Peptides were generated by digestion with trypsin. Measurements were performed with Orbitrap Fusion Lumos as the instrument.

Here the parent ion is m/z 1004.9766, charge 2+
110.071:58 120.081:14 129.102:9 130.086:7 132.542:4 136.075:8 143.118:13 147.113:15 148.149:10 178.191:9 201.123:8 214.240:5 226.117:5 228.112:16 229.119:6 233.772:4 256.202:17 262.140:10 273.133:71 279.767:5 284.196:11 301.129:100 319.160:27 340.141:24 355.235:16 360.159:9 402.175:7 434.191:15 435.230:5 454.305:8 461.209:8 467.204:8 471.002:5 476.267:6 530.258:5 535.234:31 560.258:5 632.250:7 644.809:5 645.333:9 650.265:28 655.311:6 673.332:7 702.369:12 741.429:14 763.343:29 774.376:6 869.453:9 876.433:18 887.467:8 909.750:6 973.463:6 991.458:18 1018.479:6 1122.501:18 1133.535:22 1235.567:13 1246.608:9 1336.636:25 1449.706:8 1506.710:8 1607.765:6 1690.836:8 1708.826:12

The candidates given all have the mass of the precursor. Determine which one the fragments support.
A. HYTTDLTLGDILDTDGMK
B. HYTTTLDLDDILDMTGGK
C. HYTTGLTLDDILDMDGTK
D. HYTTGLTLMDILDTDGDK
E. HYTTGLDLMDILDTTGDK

D - HYTTGLTLMDILDTDGDK. Series b and y, matched ions: 6 for A, 7 for B, 13 for C, 23 for D and 11 for E.

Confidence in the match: 0.99
Fragment ions: imm. H 110.071 | y1-18 129.102 | y1-17 130.086 | imm. Y 136.075 | y1 147.113 | int(DI-28) 201.123 | int(DI) 229.119 | y2 262.140 | a2 273.133 | b2 301.129 | y3 319.160 | int(LMD) 360.159 | b3 402.175 | y4 434.191 | y5 535.234 | y6-18 632.250 | a6 645.333 | y6 650.265 | b6-18 655.311 | b6 673.332 | y7 763.343 | b7 774.376 | b8-18 869.453 | y8 876.433 | b8 887.467 | y9-18 973.463 | y9 991.458 | y10 1122.501 | b10 1133.535 | y11 1235.567 | b11 1246.608 | y12 1336.636 | y13 1449.706 | y14 1506.710 | y15 1607.765 | y16-18 1690.836 | y16 1708.826